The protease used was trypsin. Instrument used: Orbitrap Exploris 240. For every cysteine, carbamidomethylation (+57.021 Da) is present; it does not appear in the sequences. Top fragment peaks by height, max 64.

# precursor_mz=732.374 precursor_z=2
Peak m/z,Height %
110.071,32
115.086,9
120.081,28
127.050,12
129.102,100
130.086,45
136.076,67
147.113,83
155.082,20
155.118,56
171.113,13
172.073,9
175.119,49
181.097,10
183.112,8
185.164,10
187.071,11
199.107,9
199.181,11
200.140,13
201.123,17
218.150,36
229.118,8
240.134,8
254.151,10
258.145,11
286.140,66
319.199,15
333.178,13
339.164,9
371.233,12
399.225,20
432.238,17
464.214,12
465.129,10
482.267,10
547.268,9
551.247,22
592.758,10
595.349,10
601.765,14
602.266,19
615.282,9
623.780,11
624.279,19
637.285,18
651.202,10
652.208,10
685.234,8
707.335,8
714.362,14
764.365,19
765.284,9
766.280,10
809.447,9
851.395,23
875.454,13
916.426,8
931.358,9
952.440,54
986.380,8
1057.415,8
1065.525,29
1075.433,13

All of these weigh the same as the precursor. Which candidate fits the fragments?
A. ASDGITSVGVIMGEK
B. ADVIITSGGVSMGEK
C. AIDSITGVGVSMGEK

Choose B, ADVIITSGGVSMGEK.

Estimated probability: 0.99
Interpreted peaks: y(1)-H2O at 129.102; y(1)-NH3 at 130.086; y(1) at 147.113; b(2) at 187.071; a(3) at 258.145; b(3) at 286.140; y(3) at 333.178; b(4) at 399.225; y(4) at 464.214; y(5) at 551.247; b(6)-H2O at 595.349; y(7) at 707.335; y(8) at 764.365; y(9) at 851.395; y(10) at 952.440; y(11) at 1065.525